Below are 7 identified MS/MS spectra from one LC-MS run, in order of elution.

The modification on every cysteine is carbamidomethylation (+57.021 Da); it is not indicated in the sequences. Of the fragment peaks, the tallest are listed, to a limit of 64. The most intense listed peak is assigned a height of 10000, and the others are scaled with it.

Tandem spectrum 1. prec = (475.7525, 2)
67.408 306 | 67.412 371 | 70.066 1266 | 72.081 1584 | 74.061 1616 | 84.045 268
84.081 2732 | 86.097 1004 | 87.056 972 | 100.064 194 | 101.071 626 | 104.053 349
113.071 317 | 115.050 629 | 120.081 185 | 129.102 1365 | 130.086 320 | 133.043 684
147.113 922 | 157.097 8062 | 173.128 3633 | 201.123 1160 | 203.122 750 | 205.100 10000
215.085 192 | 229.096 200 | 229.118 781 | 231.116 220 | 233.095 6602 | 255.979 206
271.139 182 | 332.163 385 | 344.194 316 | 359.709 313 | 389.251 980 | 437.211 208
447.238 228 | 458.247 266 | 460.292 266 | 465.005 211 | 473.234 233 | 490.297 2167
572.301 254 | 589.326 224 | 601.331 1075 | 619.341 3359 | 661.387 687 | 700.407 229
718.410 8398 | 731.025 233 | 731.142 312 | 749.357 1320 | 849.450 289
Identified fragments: y1 at 147.11 | y2 at 389.25 | y3 at 490.30 | y4 at 619.34 | y5 at 718.41 | y5^2 at 359.71 | y6 at 849.45 | b2 at 233.10 | b3 at 332.16 | y1-H2O at 129.10 | y1-NH3 at 130.09 | y4-H2O at 601.33 | b2-H2O at 215.09 | a1 at 74.06 | a2 at 205.10 | int. VE-CO at 201.12 | int. MV-CO at 203.12 | int. VE at 229.12 | int. MV at 231.12 | int. TK[+114.0429] at 344.19 | int. ETK[+114.0429] at 473.23 | int. VETK[+114.0429] at 572.30 | immonium V at 72.08 | immonium E-H2O at 84.05 | immonium K-NH3 at 84.08 | immonium M at 104.05
Interpretation: TMVETK[+114.0429]K [0.99]
Theoretical neutral mass: 949.4903 Da | Order taken from the database: none

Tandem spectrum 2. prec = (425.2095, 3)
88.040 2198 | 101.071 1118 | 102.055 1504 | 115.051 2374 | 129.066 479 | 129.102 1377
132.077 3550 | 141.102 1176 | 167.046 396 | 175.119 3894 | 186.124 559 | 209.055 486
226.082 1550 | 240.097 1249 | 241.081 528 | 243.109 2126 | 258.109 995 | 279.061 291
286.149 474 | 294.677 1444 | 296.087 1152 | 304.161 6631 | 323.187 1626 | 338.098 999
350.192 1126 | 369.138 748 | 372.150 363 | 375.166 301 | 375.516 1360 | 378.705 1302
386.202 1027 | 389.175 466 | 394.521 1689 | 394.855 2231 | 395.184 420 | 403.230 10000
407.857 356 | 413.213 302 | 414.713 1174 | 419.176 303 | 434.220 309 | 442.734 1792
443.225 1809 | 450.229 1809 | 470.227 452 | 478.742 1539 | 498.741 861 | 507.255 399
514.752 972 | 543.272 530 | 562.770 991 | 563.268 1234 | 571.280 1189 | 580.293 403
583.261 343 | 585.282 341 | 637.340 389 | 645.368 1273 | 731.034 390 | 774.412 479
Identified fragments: y1 at 175.12 | y2 at 304.16 | y3 at 403.23 | y4 at 645.37 | y4^2 at 323.19 | y5 at 774.41 | y8^2 at 580.29 | b2 at 243.11 | b3 at 372.15 | y2-H2O at 286.15 | y3-NH3 at 386.20 | y5-H2O^2 at 378.71 | y6-H2O^2 at 442.73 | y6-NH3^2 at 443.23 | y7-H2O^2 at 507.26 | y8-H2O^2 at 571.28 | b2-NH3 at 226.08 | int. QE-H2O at 240.10 | int. QE at 258.11 | immonium Q at 101.07 | immonium E at 102.06
Interpretation: NQEQEK[+114.0429]VER [0.99]
Theoretical neutral mass: 1272.6058 Da | Source protein: Eukaryotic translation initiation factor 3 subunit C (Eif3c, Q8R1B4) | Order taken from the database: none

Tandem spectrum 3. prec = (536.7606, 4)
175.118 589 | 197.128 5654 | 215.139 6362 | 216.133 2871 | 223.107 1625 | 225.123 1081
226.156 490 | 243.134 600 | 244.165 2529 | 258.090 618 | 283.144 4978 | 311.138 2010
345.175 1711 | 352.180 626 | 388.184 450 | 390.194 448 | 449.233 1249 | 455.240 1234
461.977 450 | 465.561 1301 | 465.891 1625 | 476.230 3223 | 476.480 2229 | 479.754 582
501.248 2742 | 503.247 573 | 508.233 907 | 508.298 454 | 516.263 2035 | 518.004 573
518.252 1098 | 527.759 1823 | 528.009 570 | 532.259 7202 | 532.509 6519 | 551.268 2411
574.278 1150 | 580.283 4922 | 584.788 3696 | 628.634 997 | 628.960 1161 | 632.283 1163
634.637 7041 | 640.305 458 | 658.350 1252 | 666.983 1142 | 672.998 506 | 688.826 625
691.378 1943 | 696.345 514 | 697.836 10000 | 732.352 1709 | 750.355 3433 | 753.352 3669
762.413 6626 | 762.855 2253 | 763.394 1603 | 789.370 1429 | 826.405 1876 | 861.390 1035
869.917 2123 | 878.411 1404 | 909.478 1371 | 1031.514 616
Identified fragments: y2 at 244.17 | y4 at 501.25 | y6 at 789.37 | y7 at 1031.51 | y7^2 at 516.26 | y8^2 at 584.79 | y8^3 at 390.19 | y10^2 at 697.84 | y10^3 at 465.56 | y12^2 at 826.41 | y12^3 at 551.27 | y13^2 at 869.92 | y13^3 at 580.28 | y14^3 at 634.64 | y14^4 at 476.23 | b2 at 243.13 | y2-H2O at 226.16 | y9-H2O^2 at 640.31 | y10-H2O^2 at 688.83 | y11-H2O^2 at 753.35 | b2-H2O at 225.12 | b3-H2O at 388.18 | b6-H2O at 732.35 | a2 at 215.14 | p-H2O^4 at 532.26 | p-NH3^4 at 532.51 | int. SK at 216.13 | int. PC at 258.09 | int. SKE at 345.18 | y10^3+i at 465.89 | y14^4+i at 476.48
Interpretation: ELYSKEPEHK[+114.0429]CKPCPK [0.98]
Theoretical neutral mass: 2143.0190 Da | Source protein: C-type lectin domain family 12 member A (Clec12a, Q504P2) | Order taken from the database: E1-L2, K5-E6, P7-E8, C11-K12, P13-C14, P15-K16

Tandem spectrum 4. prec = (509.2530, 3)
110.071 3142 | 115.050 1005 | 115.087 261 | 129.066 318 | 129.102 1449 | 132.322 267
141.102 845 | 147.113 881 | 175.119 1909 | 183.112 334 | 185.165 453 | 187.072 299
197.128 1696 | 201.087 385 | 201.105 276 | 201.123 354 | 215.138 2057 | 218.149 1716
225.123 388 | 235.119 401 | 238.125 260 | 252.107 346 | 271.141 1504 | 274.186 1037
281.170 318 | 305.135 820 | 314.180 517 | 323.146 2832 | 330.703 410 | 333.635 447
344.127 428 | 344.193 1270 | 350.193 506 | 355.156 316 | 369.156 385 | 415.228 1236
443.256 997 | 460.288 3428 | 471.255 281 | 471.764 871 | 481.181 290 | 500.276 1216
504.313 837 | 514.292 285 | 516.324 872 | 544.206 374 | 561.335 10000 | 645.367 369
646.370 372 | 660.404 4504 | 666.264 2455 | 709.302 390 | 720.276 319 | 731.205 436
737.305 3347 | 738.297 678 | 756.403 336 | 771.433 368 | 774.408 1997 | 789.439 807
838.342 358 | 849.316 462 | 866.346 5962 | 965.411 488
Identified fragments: y1 at 147.11 | y2 at 218.15 | y3 at 460.29 | y4 at 561.34 | y4^2 at 281.17 | y5 at 660.40 | y5^2 at 330.70 | y6 at 789.44 | b3 at 323.15 | b6 at 666.26 | b6^2 at 333.64 | b7 at 737.31 | b7^2 at 369.16 | b8 at 866.35 | b9 at 965.41 | y1-H2O at 129.10 | y2-NH3 at 201.12 | y3-NH3 at 443.26 | y6-H2O at 771.43 | b3-H2O at 305.14 | b7-NH3 at 720.28 | b8-NH3 at 849.32 | int. DA at 187.07 | int. AE at 201.09 | int. HP at 235.12 | int. NH at 252.11 | int. K[+114.0429]A at 314.18 | int. PMD at 344.13 | int. TK[+114.0429] at 344.19 | int. TK[+114.0429]A at 415.23 | int. PMDAE at 544.21 | immonium H at 110.07
Interpretation: ANHPMDAEVTK[+114.0429]AK [0.99]
Theoretical neutral mass: 1524.7355 Da | Source protein: AP-2 complex subunit alpha-1 (Ap2a1, P17426) | Order taken from the database: A1-H3, P4-D6

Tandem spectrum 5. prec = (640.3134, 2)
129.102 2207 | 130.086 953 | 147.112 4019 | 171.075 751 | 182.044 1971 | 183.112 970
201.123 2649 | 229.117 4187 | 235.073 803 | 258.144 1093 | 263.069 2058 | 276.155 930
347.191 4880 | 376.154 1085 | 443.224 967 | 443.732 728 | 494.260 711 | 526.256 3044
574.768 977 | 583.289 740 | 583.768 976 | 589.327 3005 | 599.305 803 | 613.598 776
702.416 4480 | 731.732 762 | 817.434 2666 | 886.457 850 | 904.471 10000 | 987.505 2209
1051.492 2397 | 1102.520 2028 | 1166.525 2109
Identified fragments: y1 at 147.11 | y2 at 276.16 | y3 at 347.19 | y4 at 589.33 | y5 at 702.42 | y6 at 817.43 | y7 at 904.47 | y8 at 1051.49 | y8^2 at 526.26 | y9 at 1166.53 | y9^2 at 583.77 | b2 at 229.12 | b3 at 376.15 | y1-H2O at 129.10 | y1-NH3 at 130.09 | y2-H2O at 258.14 | y7-H2O at 886.46 | y7-H2O^2 at 443.73 | y8-CH4SO at 987.51 | y8-CH4SO^2 at 494.26 | y9-H2O^2 at 574.77 | a2 at 201.12 | int. M[+15.9949]S at 235.07 | int. DM[+15.9949] at 263.07 | int. K[+114.0429]AE at 443.22
Interpretation: LDM[+15.9949]SDLK[+114.0429]AEK [0.99]
Theoretical neutral mass: 1278.6126 Da | Order taken from the database: none

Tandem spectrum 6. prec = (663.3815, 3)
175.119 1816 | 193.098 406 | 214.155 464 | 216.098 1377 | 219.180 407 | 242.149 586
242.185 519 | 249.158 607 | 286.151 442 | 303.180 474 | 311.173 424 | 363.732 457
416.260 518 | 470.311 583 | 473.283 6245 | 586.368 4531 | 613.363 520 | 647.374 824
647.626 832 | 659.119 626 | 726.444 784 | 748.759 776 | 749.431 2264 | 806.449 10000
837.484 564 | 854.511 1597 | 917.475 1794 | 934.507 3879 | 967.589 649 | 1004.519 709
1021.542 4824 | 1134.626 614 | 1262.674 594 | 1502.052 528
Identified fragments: y1 at 175.12 | y2 at 303.18 | y3 at 416.26 | y4 at 473.28 | y5 at 586.37 | y6 at 749.43 | y7 at 806.45 | y8 at 934.51 | y9 at 1021.54 | y10 at 1134.63 | y11 at 1262.67 | b2 at 242.19 | b4 at 613.36 | b5 at 726.44 | b5^2 at 363.73 | b6 at 854.51 | b7 at 967.59 | y2-NH3 at 286.15 | y8-NH3 at 917.48 | y9-NH3 at 1004.52 | b6-NH3 at 837.48 | int. IQ-CO at 214.16 | int. SQ at 216.10 | int. IQ at 242.15
Interpretation: LKEK[+114.0429]IQLSQGYLGLQR [0.95] / LK[+114.0429]EKIQLSQGYLGLQR [0.05]
The peaks do not settle the modification site.
Theoretical neutral mass: 1987.1215 Da | Source protein: 2'-5'-oligoadenylate synthase-like protein 1 (Oasl1, Q8VI94) | Order taken from the database: L1-K2, E3-K4

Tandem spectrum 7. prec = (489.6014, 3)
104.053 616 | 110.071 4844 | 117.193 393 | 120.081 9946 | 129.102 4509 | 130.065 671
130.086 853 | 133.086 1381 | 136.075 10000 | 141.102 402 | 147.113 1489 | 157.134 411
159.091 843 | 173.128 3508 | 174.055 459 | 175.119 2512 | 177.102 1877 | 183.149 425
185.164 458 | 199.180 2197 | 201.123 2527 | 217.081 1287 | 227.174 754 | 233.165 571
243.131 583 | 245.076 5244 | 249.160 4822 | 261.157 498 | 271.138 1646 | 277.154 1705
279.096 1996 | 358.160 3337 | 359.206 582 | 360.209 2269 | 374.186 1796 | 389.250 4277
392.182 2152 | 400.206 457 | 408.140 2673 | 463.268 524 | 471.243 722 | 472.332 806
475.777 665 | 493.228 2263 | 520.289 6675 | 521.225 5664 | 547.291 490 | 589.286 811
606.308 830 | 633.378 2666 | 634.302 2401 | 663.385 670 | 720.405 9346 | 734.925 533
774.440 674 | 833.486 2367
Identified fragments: y1 at 147.11 | y2 at 389.25 | y3 at 520.29 | y4 at 633.38 | y5 at 720.41 | y6 at 833.49 | b2 at 277.15 | b3 at 392.18 | b4 at 521.23 | b5 at 634.30 | y1-H2O at 129.10 | y1-NH3 at 130.09 | a2 at 249.16 | a4 at 493.23 | a5 at 606.31 | int. IS-CO at 173.13 | int. II-CO at 199.18 | int. IS at 201.12 | int. DE-CO at 217.08 | int. II at 227.17 | int. DE at 245.08 | int. YD at 279.10 | int. DEI at 358.16 | int. MK[+114.0429] at 374.19 | int. YDE at 408.14 | int. DEII at 471.24 | immonium M at 104.05 | immonium Y at 136.08
Interpretation: LYDEIISLMK[+114.0429]K [0.99]
Theoretical neutral mass: 1465.7851 Da | Source protein: Lysosomal acid lipase/cholesteryl ester hydrolase (Lipa, Q9Z0M5) | Order taken from the database: L1-Y2

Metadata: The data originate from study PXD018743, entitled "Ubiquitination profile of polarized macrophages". The biological material was derived from Mus musculus. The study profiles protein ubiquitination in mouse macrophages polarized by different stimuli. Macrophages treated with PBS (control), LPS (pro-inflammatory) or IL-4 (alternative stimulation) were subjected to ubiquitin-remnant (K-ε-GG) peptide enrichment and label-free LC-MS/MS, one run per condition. The proteins were cleaved with trypsin. Instrument = Q Exactive; fragmentation = HCD.